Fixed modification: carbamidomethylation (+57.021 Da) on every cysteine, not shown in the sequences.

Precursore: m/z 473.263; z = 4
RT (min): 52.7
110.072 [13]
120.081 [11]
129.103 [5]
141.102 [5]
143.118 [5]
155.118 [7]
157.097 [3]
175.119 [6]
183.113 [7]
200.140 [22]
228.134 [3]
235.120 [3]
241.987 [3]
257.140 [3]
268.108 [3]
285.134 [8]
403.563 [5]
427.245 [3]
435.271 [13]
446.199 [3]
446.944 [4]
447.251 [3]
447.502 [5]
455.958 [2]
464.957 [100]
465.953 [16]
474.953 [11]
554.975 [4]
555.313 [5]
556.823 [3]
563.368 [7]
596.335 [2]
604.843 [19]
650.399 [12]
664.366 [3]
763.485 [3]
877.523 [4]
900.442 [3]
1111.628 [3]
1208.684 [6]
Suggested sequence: NIGIFHPSFNLSKFLR
Probability correct: 99%
PTMs: none
Organism: Homo sapiens
Precursor neutral mass: 1889.023 Da
Order taken from the database: N1-I2, G3-H6, S8-F9, F14-L15
Assigned peaks: immonium H at 110.072 | immonium F at 120.081 | y1+ at 175.119 | a2+ at 200.140 | b2+ at 228.134 | y10+++ at 403.563 | y3+ at 435.271 | y14+++ at 554.975 | y14+++ isotope at 555.313 | y4+ at 563.368 | y10-NH3++ at 596.335 | y10++ at 604.843 | y5+ at 650.399 | b6-H2O+ at 664.366 | y6+ at 763.485 | y7+ at 877.523 | y9+ at 1111.628 | y10+ at 1208.684

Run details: The sample derives from Homo sapiens. Proteolytic enzyme: trypsin. Ions fragmented via HCD.